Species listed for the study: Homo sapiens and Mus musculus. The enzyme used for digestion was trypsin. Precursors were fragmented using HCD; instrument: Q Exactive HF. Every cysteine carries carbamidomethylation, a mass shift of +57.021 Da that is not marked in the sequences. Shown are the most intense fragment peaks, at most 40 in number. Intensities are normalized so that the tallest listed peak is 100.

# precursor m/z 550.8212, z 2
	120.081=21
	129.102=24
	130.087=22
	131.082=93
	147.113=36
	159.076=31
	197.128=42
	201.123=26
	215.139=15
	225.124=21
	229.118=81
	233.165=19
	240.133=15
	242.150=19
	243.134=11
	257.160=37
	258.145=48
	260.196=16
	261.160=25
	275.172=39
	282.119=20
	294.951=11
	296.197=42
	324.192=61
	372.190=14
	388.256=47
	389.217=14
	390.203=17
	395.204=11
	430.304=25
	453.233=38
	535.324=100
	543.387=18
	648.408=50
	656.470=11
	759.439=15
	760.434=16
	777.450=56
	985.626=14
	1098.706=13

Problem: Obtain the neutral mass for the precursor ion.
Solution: Evaluating 2 × (m/z − 1.00728) gives 1099.628 Da.

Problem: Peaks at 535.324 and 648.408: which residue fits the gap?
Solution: A gap of 113.084 fits leucine or isoleucine (L/I), residue mass 113.084.

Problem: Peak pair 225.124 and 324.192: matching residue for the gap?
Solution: Gap 99.068: valine (V), residue mass 99.068.

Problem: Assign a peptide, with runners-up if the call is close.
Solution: {"[-17.0265]-QLVEIFLQK": "99%"}

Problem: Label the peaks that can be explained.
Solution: imm F at 120.081; y1-H2O at 129.102; y1-NH3 at 130.087; y1 at 147.113; a2 at 197.128; int(VE-CO) at 201.123; int(EI-CO) at 215.139; b2 at 225.124; int(VE) at 229.118; int(IF-CO) at 233.165; int(LQ) at 242.150; int(EI) at 243.134; y2-H2O at 257.160; y2-NH3 at 258.145; int(IF) at 261.160; y2 at 275.172; a3 at 296.197; b3 at 324.192; int(EIF-H2O) at 372.190; y3 at 388.256; int(FLQ) at 389.217; int(EIF) at 390.203; b4 at 453.233; y4 at 535.324; y5 at 648.408; y6-H2O at 759.439; y6 at 777.450
Apparently also in the isolation window: SALSGHLETVILGLLK/3 at m/z 551.00, with b2 at 159.076; y2 at 260.196; y4 at 430.304; y5 at 543.387; y6 at 656.470; y9 at 985.626